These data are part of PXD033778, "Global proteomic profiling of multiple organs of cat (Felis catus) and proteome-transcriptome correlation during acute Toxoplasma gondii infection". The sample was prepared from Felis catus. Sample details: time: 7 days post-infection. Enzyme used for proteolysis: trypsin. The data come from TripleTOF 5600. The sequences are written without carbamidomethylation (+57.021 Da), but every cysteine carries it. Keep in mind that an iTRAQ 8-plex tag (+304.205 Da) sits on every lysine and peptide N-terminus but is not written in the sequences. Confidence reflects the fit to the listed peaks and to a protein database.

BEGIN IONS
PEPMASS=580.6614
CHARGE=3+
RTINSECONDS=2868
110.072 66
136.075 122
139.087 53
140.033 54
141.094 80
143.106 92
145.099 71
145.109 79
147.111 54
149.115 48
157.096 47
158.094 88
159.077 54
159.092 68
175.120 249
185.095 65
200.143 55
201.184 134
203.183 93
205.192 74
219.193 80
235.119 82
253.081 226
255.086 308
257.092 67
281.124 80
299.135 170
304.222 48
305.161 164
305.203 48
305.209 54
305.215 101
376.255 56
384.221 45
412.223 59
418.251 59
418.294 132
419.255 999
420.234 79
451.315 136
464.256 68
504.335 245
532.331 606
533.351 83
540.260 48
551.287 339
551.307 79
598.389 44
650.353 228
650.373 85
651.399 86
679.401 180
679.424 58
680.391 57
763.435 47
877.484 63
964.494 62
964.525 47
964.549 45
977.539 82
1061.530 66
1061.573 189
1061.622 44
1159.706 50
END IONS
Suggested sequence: NIFPSNLVSAAFR (confidence 99%)
Chemical formula: C73[13C]7H126N21[15N]O21 | Theoretical neutral mass: 1738.9673 Da | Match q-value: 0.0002 | Source protein: Amino acid transporter (SLC1A5, A0ABI8AG47) | Location: 191-203 | Precursor neutral mass: 1738.962 Da | Order not fixed by the main ion series: A10-F12
Identified fragments:
| m/z | ion |
|---|---|
| 158.094 | y(1)-NH3 |
| 175.120 | y(1) |
| 281.124 | PSN-H2O internal |
| 299.135 | PSN internal |
| 305.161 | y(2)-NH3 |
| 305.209 | cleaved tag |
| 419.255 | b(1) |
| 464.256 | y(4) |
| 504.335 | a(2) |
| 532.331 | b(2) |
| 551.287 | y(5) |
| 650.353 | y(6) |
| 651.399 | a(3) |
| 679.401 | b(3) |
| 763.435 | y(7) |
| 877.484 | y(8) |
| 964.525 | y(9) |
| 977.539 | b(6) |
| 1061.573 | y(10) |